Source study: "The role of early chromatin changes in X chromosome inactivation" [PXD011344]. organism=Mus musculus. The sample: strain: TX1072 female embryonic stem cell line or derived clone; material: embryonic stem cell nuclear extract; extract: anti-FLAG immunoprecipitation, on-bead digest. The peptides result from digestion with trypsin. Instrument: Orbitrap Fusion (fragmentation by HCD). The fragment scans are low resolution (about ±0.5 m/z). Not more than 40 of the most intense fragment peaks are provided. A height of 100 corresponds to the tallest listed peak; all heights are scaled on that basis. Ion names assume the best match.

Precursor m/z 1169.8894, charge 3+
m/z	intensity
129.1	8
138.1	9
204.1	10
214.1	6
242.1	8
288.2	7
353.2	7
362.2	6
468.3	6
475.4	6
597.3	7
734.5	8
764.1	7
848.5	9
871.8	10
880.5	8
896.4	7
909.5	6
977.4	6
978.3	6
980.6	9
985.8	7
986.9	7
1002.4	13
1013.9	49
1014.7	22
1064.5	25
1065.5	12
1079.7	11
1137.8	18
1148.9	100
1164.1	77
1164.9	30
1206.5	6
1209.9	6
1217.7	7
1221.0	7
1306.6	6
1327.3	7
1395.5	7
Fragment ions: y2++ = 138.1 | y3 = 362.2 | y4 = 475.4 | y7 = 734.5 | y8 = 848.5 | y9 = 977.4 | y10 = 1064.5 | y12 = 1306.6 | y24++ = 1327.3 | b2 = 242.1 | b15++ = 880.5 | y1-H2O = 129.1 | b3-NH3 = 353.2 | b4-NH3 = 468.3 | b5-NH3 = 597.3 | a2 = 214.1 | b15-H2O++ or b15-NH3++ = 871.8 | parent-H2O+++ = 1164.1 | y10 isotope = 1065.5
Putative peptide: QLQDELQSQRTDTLCLNNTEISENGSDLSQK
Est. probability: 90%
Formula: C141H235N43O59S
Precursor mass error: +0.9 ppm
Bonds covered: 11 of 30
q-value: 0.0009
Protein: Ankycorbin (Rai14, Q9EP71)
Protein positions: 455-485
Protein's organism: Mus musculus
Neutral mass: 3506.646 Da
Order not shown by the fragments: Q1-L2, Q3-Q7, S8-C15, L16-T19, E20-I21, G25-D27, Q30-K31